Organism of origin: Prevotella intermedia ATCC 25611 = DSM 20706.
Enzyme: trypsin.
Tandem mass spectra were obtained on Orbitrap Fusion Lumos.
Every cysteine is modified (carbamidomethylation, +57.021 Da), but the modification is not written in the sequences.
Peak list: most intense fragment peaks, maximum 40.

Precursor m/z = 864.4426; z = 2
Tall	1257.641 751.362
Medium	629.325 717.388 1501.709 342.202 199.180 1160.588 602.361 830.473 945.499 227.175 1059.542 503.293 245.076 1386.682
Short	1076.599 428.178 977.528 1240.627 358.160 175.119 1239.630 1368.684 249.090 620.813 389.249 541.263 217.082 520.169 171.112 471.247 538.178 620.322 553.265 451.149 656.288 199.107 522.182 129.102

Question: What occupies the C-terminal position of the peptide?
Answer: The residue is arginine (R).

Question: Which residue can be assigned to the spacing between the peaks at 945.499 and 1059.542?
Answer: The interval measures 114.043 and matches asparagine (N), residue mass 114.043.

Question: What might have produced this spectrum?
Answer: LLDEPTNDIDVNTLR (confidence 99%)

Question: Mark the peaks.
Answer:
int PT-CO	171.112
y1+	175.119
int PT	199.107
a2+	199.180
int DE-CO	217.082
b2+	227.175
int DE	245.076
b3+	342.202
int LDE	358.160
y3+	389.249
int PTND	428.178
b4+	471.247
y4+	503.293
int PTNDI	541.263
y5+	602.361
y11-H2O++	620.322
y11-NH3++	620.813
y11++	629.325
int PTNDID	656.288
y6+	717.388
y13++	751.362
y7+	830.473
y8+	945.499
y9+	1059.542
y10+	1160.588
y11-H2O+	1239.630
y11-H2O+ isotope	1240.627
y11+	1257.641
y12-H2O+	1368.684
y12+	1386.682
y13+	1501.709

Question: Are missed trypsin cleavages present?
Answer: Zero missed sites.